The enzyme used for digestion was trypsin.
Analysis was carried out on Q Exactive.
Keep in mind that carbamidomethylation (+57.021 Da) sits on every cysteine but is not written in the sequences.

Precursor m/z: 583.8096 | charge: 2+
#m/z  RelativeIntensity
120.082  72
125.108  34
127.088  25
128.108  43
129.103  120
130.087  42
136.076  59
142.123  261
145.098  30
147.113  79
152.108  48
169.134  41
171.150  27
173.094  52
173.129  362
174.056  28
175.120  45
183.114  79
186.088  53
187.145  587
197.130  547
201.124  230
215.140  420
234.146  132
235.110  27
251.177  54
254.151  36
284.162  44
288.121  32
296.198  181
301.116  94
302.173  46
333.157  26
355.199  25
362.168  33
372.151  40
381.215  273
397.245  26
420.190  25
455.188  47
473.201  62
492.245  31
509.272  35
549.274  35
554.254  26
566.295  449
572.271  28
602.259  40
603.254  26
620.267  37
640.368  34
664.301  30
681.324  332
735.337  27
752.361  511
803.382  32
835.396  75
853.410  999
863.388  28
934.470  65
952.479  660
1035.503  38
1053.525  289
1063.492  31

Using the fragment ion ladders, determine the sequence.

A neutral mass of 1165.605 Da follows from the precursor at m/z 583.8096 with charge 2+.

y ladder as read from the C-terminus, with water plus a proton (19.018) as the base:
y1 147.113: +128.095 = K
y2 234.146: +87.033 = S
y3 381.215: +147.069 = F
y4 509.272: +128.057 = Q
y5 566.295: +57.023 = G
y6 681.324: +115.029 = D
y7 752.361: +71.037 = A
y8 853.410: +101.049 = T
y9 952.479: +99.069 = V
y10 1053.525: +101.046 = T
What remains between the final y ion and the whole peptide (MH+)? 113.09 = L/I

The match is the peptide ITVTADGQFSK. Its calculated mass is 1165.598 Da. The masses do not tell L from I, so that choice is not read from the ladders.

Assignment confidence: 0.99
Peak labels:
120.08	immonium F
129.10	y1-H2O
130.09	y1-NH3
145.10	internal TA-CO
147.11	y1
173.09	internal TA
173.13	internal TV-CO
183.11	internal TV-H2O
186.09	internal GQ
187.15	a2
197.13	b2-H2O
201.12	internal TV
215.14	b2
234.15	y2
235.11	internal FS
284.16	internal TVT-H2O
288.12	internal TAD
296.20	b3-H2O
301.12	internal DGQ
302.17	internal TVT
333.16	internal GQF
372.15	internal ADGQ
381.22	y3
397.25	b4-H2O
420.19	internal GQFS
492.25	y4-NH3
509.27	y4
549.27	y5-NH3
566.30	y5
664.30	y6-NH3
681.32	y6
735.34	y7-NH3
752.36	y7
835.40	y8-H2O
853.41	y8
934.47	y9-H2O
952.48	y9
1053.53	y10